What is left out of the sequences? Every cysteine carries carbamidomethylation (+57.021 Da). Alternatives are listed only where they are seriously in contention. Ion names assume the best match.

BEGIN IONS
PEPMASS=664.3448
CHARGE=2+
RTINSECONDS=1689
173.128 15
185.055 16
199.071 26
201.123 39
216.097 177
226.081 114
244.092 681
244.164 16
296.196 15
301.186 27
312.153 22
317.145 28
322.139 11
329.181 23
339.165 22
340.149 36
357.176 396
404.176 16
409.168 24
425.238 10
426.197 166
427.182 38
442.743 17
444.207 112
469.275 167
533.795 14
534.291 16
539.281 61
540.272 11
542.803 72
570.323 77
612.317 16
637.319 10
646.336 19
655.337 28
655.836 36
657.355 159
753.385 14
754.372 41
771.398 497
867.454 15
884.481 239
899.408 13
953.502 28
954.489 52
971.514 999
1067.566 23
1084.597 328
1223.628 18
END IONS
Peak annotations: y2+ at 244.164 | y3+ at 301.186 | y5+ at 469.275 | y6+ at 570.323 | y7+ at 657.355 | y7++ at 329.181 | y8+ at 771.398 | y9+ at 884.481 | y9++ at 442.743 | y10+ at 971.514 | y11+ at 1084.597 | y11++ at 542.803 | b2+ at 244.092 | b3+ at 357.176 | b4+ at 444.207 | y8-H2O+ at 753.385 | y8-NH3+ at 754.372 | y9-NH3+ at 867.454 | y10-H2O+ at 953.502 | y10-NH3+ at 954.489 | y11-NH3+ at 1067.566 | y11-H2O++ at 533.795 | y11-NH3++ at 534.291 | b2-H2O+ at 226.081 | b3-H2O+ at 339.165 | b3-NH3+ at 340.149 | b4-H2O+ at 426.197 | b4-NH3+ at 427.182 | b5-H2O+ at 539.281 | a2+ at 216.097 | parent-H2O++ at 655.337 | parent-NH3++ at 655.836 | internal IS-CO at 173.128 | internal IS at 201.123
Call: NEISINSTPAGPK [99%]
PTMs: none
Monoisotopic mass: 1326.6779 Da
Error: -2.2 ppm
Matched intensity: 95%
Backbone bonds with an ion: 9 of 12
Order not fixed by the main ion series: N1-E2, P9-A10, P12-K13

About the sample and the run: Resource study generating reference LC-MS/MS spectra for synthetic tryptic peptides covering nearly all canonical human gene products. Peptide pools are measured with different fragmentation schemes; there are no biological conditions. Recorded for this sample: run type: standard. MS/MS fragmentation: HCD. Material: synthetic peptides.